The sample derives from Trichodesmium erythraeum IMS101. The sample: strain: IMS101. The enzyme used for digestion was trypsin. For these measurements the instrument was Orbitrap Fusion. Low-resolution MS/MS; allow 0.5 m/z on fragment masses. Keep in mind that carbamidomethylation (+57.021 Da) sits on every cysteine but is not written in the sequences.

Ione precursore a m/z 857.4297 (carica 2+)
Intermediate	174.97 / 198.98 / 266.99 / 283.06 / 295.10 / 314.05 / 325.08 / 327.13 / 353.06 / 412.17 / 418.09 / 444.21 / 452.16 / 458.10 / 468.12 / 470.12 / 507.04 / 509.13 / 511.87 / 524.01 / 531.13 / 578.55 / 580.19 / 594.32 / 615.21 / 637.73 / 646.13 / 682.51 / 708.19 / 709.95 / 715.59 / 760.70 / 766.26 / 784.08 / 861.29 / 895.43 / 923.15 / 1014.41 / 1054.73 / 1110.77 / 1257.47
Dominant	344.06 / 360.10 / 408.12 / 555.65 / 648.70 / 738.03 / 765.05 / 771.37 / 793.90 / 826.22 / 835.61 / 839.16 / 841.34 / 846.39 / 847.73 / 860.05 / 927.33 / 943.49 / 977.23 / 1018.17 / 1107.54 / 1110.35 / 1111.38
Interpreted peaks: a2 266.99; b2 295.10; b3 408.12; y4 444.21; a4 509.13; y6 615.21; b6 771.37; y15++ 784.08; y10 943.49
Proposed peptide: M[+15.9949]FIEAYGAEAGNLALK
Estimated probability: 90%
Not ruled out: none found
Mods: oxidation on M1
Monoisotopic mass: 1712.8444 Da
Precursor mass error: +0.3 ppm
Matched intensity: 15%
Bond coverage: 6 of 15
Protein's organism: Trichodesmium erythraeum